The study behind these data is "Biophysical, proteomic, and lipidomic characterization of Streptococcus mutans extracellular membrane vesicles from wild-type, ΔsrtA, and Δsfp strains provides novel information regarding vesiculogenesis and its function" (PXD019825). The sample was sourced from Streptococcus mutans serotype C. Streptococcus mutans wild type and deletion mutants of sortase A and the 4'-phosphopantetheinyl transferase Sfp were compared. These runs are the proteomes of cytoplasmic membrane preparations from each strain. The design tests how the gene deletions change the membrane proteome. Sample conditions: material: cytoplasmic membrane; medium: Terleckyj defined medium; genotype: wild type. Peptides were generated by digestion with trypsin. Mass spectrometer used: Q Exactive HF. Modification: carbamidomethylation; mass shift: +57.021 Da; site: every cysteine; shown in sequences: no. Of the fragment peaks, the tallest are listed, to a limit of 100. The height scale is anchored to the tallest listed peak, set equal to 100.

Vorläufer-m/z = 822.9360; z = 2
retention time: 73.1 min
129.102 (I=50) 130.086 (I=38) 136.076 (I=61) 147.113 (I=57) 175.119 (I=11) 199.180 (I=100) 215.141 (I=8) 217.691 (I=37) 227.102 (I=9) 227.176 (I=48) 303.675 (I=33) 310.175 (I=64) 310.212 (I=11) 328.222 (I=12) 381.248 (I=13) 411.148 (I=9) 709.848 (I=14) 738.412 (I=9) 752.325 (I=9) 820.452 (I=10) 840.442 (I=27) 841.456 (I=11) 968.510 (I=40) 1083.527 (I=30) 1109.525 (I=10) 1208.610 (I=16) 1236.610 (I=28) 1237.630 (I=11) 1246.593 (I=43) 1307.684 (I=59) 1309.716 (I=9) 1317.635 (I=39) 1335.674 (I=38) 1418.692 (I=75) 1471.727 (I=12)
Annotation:
147.113	y1+ +K
310.175	y2+ +Y
1083.527	y10+
1246.593	y11+ +Y
1317.635	y12+ +A
1418.692	y13+ +T
709.848	y13++
227.176	b2+ +LI
328.222	b3+ +T
1236.610	b12+
1335.674	b13+ +V
129.102	y1-H2O+
130.086	y1-NH3+
310.212	b3-H2O+
381.248	b4-H2O+
199.180	a2+
1307.684	a13+
136.076	imm Y
Interpretation: LITAYDQPALGAVYK, carrying a sodium ion in place of a proton (+21.982 Da) at an undetermined site
Probability: 90%
Protein: Nicotinate phosphoribosyltransferase (IGS65_005590, A0AAX1K0Z5)